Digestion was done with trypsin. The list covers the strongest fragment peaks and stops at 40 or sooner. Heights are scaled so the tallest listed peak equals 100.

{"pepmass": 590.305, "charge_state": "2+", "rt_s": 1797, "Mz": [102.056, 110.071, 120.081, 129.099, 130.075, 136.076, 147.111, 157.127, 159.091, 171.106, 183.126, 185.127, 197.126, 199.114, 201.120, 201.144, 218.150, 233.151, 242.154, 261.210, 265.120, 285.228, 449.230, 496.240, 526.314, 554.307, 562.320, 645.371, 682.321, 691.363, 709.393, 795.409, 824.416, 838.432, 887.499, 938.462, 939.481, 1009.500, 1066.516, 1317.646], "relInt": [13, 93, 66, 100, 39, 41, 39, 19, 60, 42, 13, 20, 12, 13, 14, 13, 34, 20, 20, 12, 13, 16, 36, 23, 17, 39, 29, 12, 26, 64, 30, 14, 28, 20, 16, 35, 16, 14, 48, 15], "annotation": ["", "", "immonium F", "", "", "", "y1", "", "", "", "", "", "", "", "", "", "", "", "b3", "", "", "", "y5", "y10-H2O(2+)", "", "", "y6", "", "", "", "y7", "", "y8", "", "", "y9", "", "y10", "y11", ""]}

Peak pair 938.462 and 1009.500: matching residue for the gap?
Taking the difference yields 71.038, in agreement with alanine (A), residue mass 71.037.

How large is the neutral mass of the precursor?
It is 1178.595 Da, since (m/z − 1.00728) × 2 gives that value.

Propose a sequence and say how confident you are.
LGANDFLSGASK
P(correct): 99%
Competing matches: -